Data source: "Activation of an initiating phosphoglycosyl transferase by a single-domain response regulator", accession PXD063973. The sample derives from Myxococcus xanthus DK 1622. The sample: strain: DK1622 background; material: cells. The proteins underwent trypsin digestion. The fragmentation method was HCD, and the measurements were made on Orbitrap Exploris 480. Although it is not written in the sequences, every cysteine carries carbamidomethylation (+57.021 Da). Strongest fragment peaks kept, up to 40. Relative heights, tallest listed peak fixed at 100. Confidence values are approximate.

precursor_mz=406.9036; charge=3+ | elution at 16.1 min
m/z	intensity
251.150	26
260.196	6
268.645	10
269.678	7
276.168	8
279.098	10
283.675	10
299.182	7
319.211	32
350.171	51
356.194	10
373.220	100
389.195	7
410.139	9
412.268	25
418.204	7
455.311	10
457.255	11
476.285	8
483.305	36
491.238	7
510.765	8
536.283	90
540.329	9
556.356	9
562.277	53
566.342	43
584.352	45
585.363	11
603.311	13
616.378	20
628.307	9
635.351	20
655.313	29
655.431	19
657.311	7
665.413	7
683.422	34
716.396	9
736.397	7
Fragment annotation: 373.220: y3+, 536.283: y4+, 584.352: b6+, 566.342: b6-H2O+, 483.305: b5+, 683.422: b7+, 412.268: b4+, 635.351: y5+, 655.431: a7+, 283.675: b6-H2O++, 268.645: y4++, 356.194: y3-NH3+, 455.311: a5+, 556.356: a6+, 276.168: y2+, 299.182: b3+, 736.397: y6+, 665.413: b7-H2O+
Hits:
#1 RAALATVYPTR [99%]
Modifications: none | Precursor mass error: +0.7 ppm | Explained intensity: 59% | Bond coverage: 7 of 10 | Protein match: Phosphate acyltransferase (plsX, Q1D9B1) | Species: Myxococcus xanthus | Observed mass: 1217.689 Da | Residues the ladder does not order: R1-A3, T10-R11